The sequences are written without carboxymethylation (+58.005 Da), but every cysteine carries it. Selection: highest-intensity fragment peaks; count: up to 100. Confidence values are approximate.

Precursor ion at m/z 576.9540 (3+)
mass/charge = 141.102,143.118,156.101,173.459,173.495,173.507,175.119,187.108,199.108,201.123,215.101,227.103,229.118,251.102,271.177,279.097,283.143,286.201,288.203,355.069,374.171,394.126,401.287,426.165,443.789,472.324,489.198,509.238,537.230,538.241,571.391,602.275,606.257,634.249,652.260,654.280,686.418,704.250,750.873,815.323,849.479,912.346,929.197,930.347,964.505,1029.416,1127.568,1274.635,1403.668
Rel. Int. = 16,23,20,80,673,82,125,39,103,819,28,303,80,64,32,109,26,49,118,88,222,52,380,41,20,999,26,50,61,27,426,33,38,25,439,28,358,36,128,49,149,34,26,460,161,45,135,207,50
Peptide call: DIPEFYDYDVALIR
Conf.: 99%
PTMs: none
Mass error: -0.3 ppm
Share of listed intensity explained: 76%
Backbone bonds with an ion: 12 of 13
Measured neutral mass: 1727.840 Da
Order not fixed by the main ion series: D1-I2
Marked peaks: 175.119: y1; 187.108: DV-CO internal; 199.108: PE-CO internal; 201.123: a2; 215.101: DV internal; 227.103: PE internal; 229.118: b2; 251.102: YD-CO internal; 271.177: y2-NH3; 279.097: YD internal; 286.201: y5^2+; 288.203: y2; 374.171: PEF internal; 394.126: DYD internal; 401.287: y3; 426.165: FYD internal; 472.324: y4; 537.230: PEFY internal; 571.391: y5; 602.275: b5; 652.260: PEFYD internal; 686.418: y6; 750.873: y12^2+; 815.323: PEFYDY internal; 849.479: y7; 964.505: y8; 1127.568: y9; 1274.635: y10; 1403.668: y11

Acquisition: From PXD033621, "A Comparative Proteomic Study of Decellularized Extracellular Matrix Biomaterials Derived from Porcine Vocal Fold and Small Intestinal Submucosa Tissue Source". The sample derives from Sus scrofa. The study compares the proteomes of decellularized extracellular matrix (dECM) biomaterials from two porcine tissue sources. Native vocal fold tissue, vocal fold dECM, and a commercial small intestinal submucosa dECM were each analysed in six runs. The sample: material: small intestinal submucosa; treatment: decellularized (commercial). Enzymatic digestion was performed using trypsin. For these measurements the instrument was Orbitrap Fusion.